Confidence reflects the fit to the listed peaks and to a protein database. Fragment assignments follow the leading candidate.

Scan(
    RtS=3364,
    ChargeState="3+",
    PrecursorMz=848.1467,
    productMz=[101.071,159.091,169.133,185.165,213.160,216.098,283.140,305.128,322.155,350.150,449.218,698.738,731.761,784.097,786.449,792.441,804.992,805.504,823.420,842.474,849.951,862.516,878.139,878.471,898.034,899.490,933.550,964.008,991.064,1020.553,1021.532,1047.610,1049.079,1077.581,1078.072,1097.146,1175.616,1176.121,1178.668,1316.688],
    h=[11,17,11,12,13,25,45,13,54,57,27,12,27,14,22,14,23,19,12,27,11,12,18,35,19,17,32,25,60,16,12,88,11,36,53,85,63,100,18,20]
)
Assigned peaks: 786.449 [y7]; 804.992 [y15++]; 862.516 [y16++]; 898.034 [y17++]; 933.550 [y18++]; 991.064 [y19++]; 1047.610 [y20++]; 698.738 [y20+++]; 1097.146 [y21++]; 731.761 [y21+++]; 1178.668 [y22++]; 350.150 [b2]; 449.218 [b3]; 322.155 [a2]; 842.474 [p-NH3+++]; 185.165 [internal VI-CO]; 213.160 [internal VI]; 159.091 [immonium W]
Leading candidate: WYVIDAADKVLGRVAVEAANILR (probable)
PTMs: none; Elemental formula: C116H188N32O32; Calculated mass: 2541.4067 Da; Protein match: Large ribosomal subunit protein uL13 (rplM, B2URH4); Protein positions: 15-37; Taxon: Akkermansia muciniphila; Order taken from the database: K9-V16, E17-R23

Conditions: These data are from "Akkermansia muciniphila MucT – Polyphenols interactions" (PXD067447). This one is from Akkermansia muciniphila ATCC BAA-835. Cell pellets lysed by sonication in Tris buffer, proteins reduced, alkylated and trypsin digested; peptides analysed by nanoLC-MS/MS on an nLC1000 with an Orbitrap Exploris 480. Conditions of this sample: strain: MucT (ATCC BAA-835); material: cells; medium: basal medium; treatment: vehicle control; time: 21 h. The protease here was trypsin. Peptides were fragmented with HCD and the spectra were recorded on Orbitrap Exploris 480.